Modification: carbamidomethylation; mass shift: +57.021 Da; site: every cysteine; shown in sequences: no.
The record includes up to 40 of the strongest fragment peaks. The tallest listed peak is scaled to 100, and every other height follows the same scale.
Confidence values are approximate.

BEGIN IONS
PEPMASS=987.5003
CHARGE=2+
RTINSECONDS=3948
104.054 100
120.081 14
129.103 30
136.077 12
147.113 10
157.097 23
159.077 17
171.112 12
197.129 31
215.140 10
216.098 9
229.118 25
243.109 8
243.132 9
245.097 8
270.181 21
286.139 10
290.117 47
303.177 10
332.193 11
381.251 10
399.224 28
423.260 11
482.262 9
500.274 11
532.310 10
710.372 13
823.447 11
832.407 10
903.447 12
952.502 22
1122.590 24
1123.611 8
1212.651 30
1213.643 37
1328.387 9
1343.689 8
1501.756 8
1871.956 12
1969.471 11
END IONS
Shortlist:
* TGMLATNYAVELSAEYLK (very likely)
PTMs: none; Chemical formula: C88H140N20O29S; Calculated mass: 1972.9816 Da; Error: +2.3 ppm; Intensity explained: 37%; Cleavages seen: 6 of 17; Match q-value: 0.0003; Protein: pyridoxal kinase (thiD, S6A379); Order not fixed by the main ion series: T1-G2, L4-V10, E11-L12, S13-E15, Y16-L17
Labelled peaks: Imm-M = 104.054, y1-H2O = 129.103, Imm-Y = 136.077, y1 = 147.113, b2 = 159.077, b3 = 290.117, y3 = 423.260, y6 = 710.372, y8 = 952.502
Probable second peptide in the scan: LGVEITFPVIAANDSIANK/2 at m/z 986.54, with b2 = 171.112, b3 = 270.181, y3 = 332.193, b4 = 399.224, y5 = 532.310, y12 = 1212.651

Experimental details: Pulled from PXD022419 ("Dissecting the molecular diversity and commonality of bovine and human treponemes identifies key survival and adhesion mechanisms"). Conditions of this sample: organism: Treponema pedis; material: cell pellet. Digestion: trypsin. Measured on Q Exactive.